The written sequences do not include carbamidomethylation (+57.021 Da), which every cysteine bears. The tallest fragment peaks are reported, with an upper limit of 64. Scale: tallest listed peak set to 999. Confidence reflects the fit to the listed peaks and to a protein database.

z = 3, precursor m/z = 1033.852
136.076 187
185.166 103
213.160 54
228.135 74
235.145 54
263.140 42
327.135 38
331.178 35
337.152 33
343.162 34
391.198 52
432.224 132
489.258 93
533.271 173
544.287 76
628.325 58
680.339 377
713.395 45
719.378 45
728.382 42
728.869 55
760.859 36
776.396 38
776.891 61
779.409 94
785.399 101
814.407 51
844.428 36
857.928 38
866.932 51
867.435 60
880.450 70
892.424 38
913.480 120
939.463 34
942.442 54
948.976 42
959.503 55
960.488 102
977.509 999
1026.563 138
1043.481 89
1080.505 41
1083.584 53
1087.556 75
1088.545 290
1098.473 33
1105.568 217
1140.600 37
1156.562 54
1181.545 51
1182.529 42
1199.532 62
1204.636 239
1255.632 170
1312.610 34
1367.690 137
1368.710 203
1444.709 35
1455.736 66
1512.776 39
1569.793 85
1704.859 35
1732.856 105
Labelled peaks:
432.224: y4
533.271: y5 +T
680.339: y6 +F
779.409: y7 +V
880.450: y8 +T
977.509: y9 +P
489.258: y9^2
1105.568: y10 +Q
1204.636: y11 +V
1367.690: y12 +Y
213.160: b2 +VI
713.395: b7
913.480: b9 +AE
1026.563: b10 +L
1083.584: b11 +G
1140.600: b12 +G
1255.632: b13 +D
628.325: b13^2
1368.710: b14 +L
728.382: b15^2 +S
1512.776: b16 +G
1569.793: b17 +G
785.399: b17^2
1732.856: b18 +Y
866.932: b18^2
959.503: y9-H2O
960.488: y9-NH3
1087.556: y10-H2O
1088.545: y10-NH3
544.287: y10-H2O^2
719.378: b15-H2O^2
776.396: b17-H2O^2
776.891: b17-NH3^2
857.928: b18-H2O^2
939.463: b19-H2O^2
185.166: a2
1704.859: a18
228.135: internal-VQ
235.145: internal-YV-CO
263.140: internal-YV
327.135: internal-YY
343.162: internal-LGGD
391.198: internal-YVQ
136.076: Imm-Y
867.435: b18^2 M+1
Putative IDs:
#1 VITGGERAELGGDLSGGYYVQPTVFTGNNK [high]
Monoisotopic mass: 3098.5309 Da
Cleavages seen: 20 of 29
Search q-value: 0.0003

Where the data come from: The digesting enzyme was trypsin. MS/MS on Q Exactive, fragmentation by HCD.